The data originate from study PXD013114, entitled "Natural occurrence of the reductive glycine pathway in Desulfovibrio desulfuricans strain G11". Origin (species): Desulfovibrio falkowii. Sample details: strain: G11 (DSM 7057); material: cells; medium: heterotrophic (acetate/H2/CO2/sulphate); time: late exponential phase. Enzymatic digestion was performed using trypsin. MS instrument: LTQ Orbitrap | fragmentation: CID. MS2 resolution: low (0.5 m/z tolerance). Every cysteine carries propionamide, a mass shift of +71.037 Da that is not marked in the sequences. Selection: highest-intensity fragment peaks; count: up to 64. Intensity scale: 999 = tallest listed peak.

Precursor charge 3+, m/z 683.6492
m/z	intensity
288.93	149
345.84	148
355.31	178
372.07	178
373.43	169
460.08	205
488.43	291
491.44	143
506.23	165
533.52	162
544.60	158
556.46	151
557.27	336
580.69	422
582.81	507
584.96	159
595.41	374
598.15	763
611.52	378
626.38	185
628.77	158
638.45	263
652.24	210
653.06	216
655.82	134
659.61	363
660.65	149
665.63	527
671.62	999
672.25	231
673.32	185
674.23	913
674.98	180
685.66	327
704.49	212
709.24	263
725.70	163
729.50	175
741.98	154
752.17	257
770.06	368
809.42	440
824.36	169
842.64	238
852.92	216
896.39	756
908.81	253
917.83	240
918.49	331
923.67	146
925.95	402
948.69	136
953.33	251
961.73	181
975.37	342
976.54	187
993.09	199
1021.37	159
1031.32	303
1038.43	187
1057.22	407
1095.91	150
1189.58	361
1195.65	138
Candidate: EKCDSLITLGGGSSHDCGK [99%]
Bonds covered: 8 of 18; Measured neutral mass: 2047.926 Da; Residues whose order the peaks leave open: E1-K2, S5-L6, T8-L9, G11-C17, G18-K19
Matched peaks:
598.15  y17(3+)
896.39  y17(2+)
809.42  y16(2+)
595.41  y12(2+)
770.06  b15-H2O(2+)
1189.58  y12
975.37  y10
918.49  y9
488.43  y10(2+)
752.17  y15(2+)
652.24  y13(2+)
460.08  y9(2+)
976.54  y10 M+1
923.67  b17(2+)